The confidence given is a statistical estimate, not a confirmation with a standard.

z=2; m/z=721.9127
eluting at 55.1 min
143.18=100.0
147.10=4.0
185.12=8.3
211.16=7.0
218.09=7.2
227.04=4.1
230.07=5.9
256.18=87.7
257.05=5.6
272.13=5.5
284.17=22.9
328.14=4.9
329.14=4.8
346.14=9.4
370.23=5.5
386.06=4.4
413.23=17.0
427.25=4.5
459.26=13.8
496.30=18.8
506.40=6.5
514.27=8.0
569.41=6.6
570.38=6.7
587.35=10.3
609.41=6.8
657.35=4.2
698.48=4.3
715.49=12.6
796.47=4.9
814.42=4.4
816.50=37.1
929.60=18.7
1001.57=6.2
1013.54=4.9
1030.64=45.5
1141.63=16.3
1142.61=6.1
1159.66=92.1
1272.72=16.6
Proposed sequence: (+57.02)-IIETLTQQLQAK - good, 85% / anything else - speculative, 15%
Formula: C63H111N17O21 | Theoretical neutral mass: 1441.8140 Da | Mass error: -2.2 ppm | Share of listed intensity explained: 87% | Bonds covered: 11 of 11 | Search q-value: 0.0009 | Source protein: Prefoldin subunit 2 (PFDN2, Q9UHV9) | Protein positions: 100-111 | Residues whose order the peaks leave open: none
Matched peaks:
| m/z | ion |
|---|---|
| 143.18 | a1 |
| 147.10 | y1 |
| 218.09 | y2 |
| 256.18 | a2 |
| 284.17 | b2 |
| 328.14 | y3-H2O |
| 346.14 | y3 |
| 413.23 | b3 |
| 459.26 | y4 |
| 496.30 | b4-H2O |
| 514.27 | b4 |
| 569.41 | y5-H2O |
| 570.38 | y5-NH3 |
| 587.35 | y5 |
| 609.41 | b5-H2O |
| 698.48 | y6-NH3 |
| 715.49 | y6 |
| 816.50 | y7 |
| 929.60 | y8 |
| 1013.54 | y9-NH3 |
| 1030.64 | y9 |
| 1141.63 | y10-H2O |
| 1159.66 | y10 |
| 1272.72 | y11 |

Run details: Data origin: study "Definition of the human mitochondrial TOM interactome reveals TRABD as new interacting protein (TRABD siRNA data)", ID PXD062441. The sample is from Homo sapiens. SILAC-labelled HEK293 Flp-In T-REx cells, siRNA knockdown for 72 h, equal lysate amounts mixed, urea lysis, reduction/alkylation, tryptic in-solution digestion; Vanquish Neo UHPLC coupled to Orbitrap Ascend Tribrid. Conditions of this sample: strain: HEK293 Flp-In T-REx; material: whole cell lysate; medium: SILAC DMEM high glucose with 10% dialyzed FBS; time: 72 h after siRNA transfection; silac mix: TRABD siRNA versus non-targeting siRNA. The proteins were cleaved with trypsin. Setup: Orbitrap Ascend, HCD. Low-resolution MS/MS; allow 0.5 m/z on fragment masses.